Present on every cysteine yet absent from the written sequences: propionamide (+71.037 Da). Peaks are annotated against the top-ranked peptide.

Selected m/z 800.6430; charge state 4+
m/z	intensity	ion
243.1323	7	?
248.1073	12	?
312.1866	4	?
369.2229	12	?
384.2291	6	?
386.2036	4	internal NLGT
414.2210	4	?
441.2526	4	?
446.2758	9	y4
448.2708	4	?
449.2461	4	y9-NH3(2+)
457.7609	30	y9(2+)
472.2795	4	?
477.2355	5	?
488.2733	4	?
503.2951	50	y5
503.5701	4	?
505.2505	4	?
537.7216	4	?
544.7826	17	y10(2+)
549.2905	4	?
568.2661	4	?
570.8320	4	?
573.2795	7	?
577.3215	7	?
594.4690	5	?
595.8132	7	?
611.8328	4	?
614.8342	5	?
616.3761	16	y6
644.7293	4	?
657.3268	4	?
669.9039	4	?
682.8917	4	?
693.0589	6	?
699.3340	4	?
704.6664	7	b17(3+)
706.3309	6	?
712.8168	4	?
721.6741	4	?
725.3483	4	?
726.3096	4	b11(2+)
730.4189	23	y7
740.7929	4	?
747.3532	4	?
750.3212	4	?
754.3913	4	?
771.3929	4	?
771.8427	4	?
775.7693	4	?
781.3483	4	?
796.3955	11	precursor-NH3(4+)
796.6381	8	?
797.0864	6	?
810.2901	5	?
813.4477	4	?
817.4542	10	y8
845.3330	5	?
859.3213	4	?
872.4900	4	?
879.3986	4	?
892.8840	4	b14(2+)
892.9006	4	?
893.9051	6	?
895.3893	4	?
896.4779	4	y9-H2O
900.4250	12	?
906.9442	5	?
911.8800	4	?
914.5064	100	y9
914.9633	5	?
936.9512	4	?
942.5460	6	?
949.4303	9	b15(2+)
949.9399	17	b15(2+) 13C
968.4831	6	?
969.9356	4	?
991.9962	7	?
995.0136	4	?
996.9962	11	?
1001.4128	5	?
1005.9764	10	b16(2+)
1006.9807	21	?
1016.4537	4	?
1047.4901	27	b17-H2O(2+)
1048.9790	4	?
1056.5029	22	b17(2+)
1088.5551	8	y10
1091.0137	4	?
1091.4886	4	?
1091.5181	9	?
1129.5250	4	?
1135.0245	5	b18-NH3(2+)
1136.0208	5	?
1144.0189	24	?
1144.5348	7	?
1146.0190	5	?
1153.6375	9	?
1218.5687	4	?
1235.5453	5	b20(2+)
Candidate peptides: {"SKDYEFM[+15.9949]WNPHLGYILTCPSNLGTGLR": "fairly confident, 90%"}
Chemical formula: C144H215N37O42S2 | Monoisotopic mass: 3198.5267 Da | Intensity explained: 48% | Bonds covered: 11 of 26 | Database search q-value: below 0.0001 | From protein: Creatine kinase B-type (CKB, P12277) | Species: Homo sapiens | Residues the ladder does not order: S1-H11, L12-Y14, T24-R27

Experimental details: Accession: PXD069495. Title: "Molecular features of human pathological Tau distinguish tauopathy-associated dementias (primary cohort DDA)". The material is from Homo sapiens. Conditions of this sample: material: cerebral cortex; clinical group: Alzheimer disease; extract: sarkosyl-insoluble fraction. The proteins underwent trypsin digestion. The instrument used was timsTOF Pro.